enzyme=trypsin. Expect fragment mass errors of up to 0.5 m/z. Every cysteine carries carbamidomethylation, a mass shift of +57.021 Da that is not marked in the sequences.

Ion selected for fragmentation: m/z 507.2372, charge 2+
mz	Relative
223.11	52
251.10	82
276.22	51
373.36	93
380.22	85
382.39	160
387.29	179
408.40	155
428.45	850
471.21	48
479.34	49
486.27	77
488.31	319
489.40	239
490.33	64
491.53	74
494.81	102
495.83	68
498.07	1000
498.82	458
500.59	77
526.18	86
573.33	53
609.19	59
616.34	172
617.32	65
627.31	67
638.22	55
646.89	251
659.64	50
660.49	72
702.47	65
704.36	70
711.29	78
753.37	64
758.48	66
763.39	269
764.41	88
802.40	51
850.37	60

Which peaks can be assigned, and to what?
{"y3": 387.29, "y4": 488.31, "y5": 616.34, "y6": 763.39, "y6++": 382.39, "y7": 850.37, "b2": 251.10, "b4": 526.18, "b5": 627.31, "y4-NH3": 471.21, "y6-H2O++": 373.36, "b3-H2O": 380.22, "a2": 223.11, "prec-H2O++": 498.07, "y5 13C": 617.32, "y6 13C": 764.41}

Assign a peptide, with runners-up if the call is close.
{"YSFQTPDR": "secure, 99%"}

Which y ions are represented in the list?
y3, y4, y5, y6 and y7.

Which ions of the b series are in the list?
b2, b4 and b5.